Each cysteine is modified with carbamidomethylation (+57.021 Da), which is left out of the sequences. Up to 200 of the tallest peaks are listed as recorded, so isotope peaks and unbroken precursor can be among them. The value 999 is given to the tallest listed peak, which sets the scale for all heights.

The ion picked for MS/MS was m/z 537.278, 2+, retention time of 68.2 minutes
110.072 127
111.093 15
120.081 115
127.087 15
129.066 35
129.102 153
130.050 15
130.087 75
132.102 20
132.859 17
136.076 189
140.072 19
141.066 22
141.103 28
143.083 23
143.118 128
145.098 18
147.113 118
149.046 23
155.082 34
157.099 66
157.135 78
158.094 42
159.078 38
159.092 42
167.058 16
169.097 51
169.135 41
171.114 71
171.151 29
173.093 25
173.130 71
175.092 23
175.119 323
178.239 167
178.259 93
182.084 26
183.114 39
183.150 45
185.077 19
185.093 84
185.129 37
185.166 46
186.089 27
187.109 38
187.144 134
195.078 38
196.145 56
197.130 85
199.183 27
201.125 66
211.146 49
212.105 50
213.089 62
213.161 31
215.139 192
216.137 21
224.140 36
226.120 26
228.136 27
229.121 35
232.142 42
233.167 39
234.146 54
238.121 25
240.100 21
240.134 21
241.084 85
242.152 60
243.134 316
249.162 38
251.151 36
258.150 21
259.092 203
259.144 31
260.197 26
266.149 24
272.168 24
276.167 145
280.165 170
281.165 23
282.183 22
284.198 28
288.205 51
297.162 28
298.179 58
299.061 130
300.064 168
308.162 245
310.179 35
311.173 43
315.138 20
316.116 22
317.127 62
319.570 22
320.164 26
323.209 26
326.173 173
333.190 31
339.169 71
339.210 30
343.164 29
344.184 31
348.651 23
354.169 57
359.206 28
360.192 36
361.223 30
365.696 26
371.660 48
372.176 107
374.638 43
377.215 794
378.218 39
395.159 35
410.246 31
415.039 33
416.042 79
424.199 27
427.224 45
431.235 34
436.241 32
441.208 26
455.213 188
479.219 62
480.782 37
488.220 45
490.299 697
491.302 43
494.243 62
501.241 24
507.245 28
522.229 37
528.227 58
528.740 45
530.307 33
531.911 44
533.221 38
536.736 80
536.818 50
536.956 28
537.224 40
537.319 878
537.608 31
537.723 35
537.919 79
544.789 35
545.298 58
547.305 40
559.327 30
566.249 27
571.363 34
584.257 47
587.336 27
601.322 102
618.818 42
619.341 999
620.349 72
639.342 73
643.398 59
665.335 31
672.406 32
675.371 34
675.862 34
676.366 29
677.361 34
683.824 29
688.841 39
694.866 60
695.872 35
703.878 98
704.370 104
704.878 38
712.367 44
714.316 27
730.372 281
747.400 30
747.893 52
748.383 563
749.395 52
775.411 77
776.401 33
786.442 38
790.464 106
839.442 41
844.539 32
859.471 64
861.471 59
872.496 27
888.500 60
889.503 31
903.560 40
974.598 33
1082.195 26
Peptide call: [Gln->pyro-Glu]-QTLEEITTR
Chance of being right: 99%
Modifications: cyclisation to pyroglutamate on the N-terminus; Theoretical neutral mass: 1072.5401 Da; Backbone bonds with an ion: 7 of 8; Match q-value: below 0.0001; Precursor neutral mass: 1072.541 Da; Residues whose order the peaks leave open: Q1-T2
Fragment assignments:
158.094	y1-NH3
175.119	y1
185.093	a2
187.144	int TL-CO
195.078	b2-H2O
197.130	int TL-H2O
213.089	b2
215.139	int TL
241.084	int EE-H2O
243.134	int LE
259.092	int EE
259.144	y2-NH3
276.167	y2
298.179	a3
308.162	b3-H2O
310.179	y5²⁺
326.173	b3
344.184	int TLE
354.169	int LEE-H2O
359.206	y3-H2O
360.192	y3-NH3
372.176	int LEE
377.215	y3
378.218	y3 isotope
431.235	y7²⁺
455.213	b4
490.299	y4
491.302	y4 isotope
566.249	b5-H2O
584.257	b5
619.341	y5
620.349	y5 isotope
730.372	y6-H2O
748.383	y6
861.471	y7

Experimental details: Source organism: Moorella thermoacetica ATCC 39073. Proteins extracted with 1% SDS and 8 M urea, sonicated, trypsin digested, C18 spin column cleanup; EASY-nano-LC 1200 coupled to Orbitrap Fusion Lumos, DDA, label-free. The digesting enzyme was trypsin. Measured on Orbitrap Fusion Lumos (HCD).